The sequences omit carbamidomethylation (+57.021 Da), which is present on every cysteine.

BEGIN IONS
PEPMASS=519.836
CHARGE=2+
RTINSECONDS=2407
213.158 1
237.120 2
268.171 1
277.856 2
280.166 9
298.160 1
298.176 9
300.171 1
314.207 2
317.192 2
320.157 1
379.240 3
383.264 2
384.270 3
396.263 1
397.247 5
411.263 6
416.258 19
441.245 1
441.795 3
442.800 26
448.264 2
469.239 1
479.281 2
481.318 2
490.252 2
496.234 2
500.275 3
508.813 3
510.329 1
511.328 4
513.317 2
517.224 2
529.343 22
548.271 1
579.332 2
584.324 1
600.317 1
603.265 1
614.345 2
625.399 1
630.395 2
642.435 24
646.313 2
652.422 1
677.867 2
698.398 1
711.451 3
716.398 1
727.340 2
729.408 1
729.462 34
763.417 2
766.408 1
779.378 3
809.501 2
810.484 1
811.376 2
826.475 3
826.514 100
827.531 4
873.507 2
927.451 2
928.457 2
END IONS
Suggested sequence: VLPSLIVAAR
Match probability: 99%
Modifications: none | Molecular formula: C48H87N13O12 | Backbone bonds with an ion: 6 of 9 | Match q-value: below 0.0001 | Protein match: UDP-2,3-diacylglucosamine pyrophosphatase LpxI (lpxI, Q9A716) | Location: 92-101 | Measured neutral mass: 1037.657 Da | Stretches of unproven order: V1-L2, A8-R10
What each peak is: 213.16 (b2) | 280.17 (int(LPS-H2O)) | 298.18 (int(LPS)) | 300.17 (y3-NH3) | 314.21 (int(SLI)) | 317.19 (y3) | 379.24 (b4-H2O) | 397.25 (b4) | 411.26 (int(LPSL)) | 416.26 (y4) | 510.33 (b5) | 511.33 (p-NH3(2+)) | 529.34 (y5) | 625.40 (y6-NH3) | 642.44 (y6) | 711.45 (y7-H2O) | 729.46 (y7) | 809.50 (y8-NH3) | 826.51 (y8)

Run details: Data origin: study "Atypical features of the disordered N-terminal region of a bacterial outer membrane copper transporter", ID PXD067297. Species sampled: Caulobacter vibrioides NA1000. The sample: strain: NA1000; medium: PYE. Digestion of the proteins employed trypsin. Instrument for these spectra: timsTOF Pro.